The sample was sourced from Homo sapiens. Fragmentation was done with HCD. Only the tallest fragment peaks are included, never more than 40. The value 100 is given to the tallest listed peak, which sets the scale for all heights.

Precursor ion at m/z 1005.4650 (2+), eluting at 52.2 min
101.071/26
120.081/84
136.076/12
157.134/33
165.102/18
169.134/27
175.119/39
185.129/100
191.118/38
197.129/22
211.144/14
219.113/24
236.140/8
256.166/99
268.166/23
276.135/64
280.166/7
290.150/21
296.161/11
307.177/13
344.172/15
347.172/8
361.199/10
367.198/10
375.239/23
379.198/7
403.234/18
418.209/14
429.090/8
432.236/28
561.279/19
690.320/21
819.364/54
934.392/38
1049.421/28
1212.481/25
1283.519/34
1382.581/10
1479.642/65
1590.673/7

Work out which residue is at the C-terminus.
It is arginine (R).

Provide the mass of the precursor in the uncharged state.
Taking the proton mass 1.00728 off the m/z and then multiplying by 2 gives 2008.915 Da.

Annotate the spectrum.
175.119 → y1 +R
361.199 → y2 +W
432.236 → y3 +A
561.279 → y4 +E
690.320 → y5 +E
819.364 → y6 +E
934.392 → y7 +D
1049.421 → y8 +D
1212.481 → y9 +Y
1283.519 → y10 +A
1382.581 → y11 +V
1479.642 → y12 +P
185.129 → b2 +IA
256.166 → b3 +A
403.234 → b4 +F
344.172 → y2-NH3
1590.673 → y13-NH3
157.134 → a2
375.239 → a4
169.134 → internal-PV-CO
191.118 → internal-AF-CO
197.129 → internal-PV
219.113 → internal-AF
268.166 → internal-PVA
276.135 → internal-FQ
290.150 → internal-AAF
347.172 → internal-AFQ
418.209 → internal-AAFQ
101.071 → imm. Q
120.081 → imm. F
136.076 → imm. Y

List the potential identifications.
IAAFQPVAYDDEEEAWR - very high